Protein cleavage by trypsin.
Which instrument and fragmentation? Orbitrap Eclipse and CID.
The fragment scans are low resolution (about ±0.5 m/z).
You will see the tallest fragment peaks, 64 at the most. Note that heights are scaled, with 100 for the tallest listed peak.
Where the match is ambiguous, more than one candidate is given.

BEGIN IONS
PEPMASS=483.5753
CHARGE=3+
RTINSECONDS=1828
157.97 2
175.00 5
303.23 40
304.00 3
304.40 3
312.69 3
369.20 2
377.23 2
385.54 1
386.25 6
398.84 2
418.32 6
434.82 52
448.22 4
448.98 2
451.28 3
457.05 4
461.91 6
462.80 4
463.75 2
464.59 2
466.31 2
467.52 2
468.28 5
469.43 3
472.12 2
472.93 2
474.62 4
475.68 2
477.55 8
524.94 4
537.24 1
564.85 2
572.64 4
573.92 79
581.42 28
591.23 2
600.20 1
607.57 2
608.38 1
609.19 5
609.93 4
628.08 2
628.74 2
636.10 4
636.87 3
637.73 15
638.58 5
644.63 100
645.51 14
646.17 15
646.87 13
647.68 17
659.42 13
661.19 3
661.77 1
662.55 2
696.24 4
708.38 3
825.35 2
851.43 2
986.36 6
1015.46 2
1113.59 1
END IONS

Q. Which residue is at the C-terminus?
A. Arginine [R].

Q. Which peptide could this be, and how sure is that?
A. [TMTpro]-YREDYDAGR
Match probability: 99%

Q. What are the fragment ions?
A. y1 175.00, y3 303.23, y4 418.32, b4++ 434.82, b1 468.28, b6++ 573.92, y5 581.42, b8++ 637.73, y6 696.24, y7 825.35

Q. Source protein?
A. Nuclear cap-binding protein subunit 2 (Ncbp2, Q9CQ49), residues 138 to 146.

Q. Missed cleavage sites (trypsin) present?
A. 1 altogether: after R2.

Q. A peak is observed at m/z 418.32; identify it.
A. m/z 418.32 = y4; the last 4 residues (DAGR), charge 1+.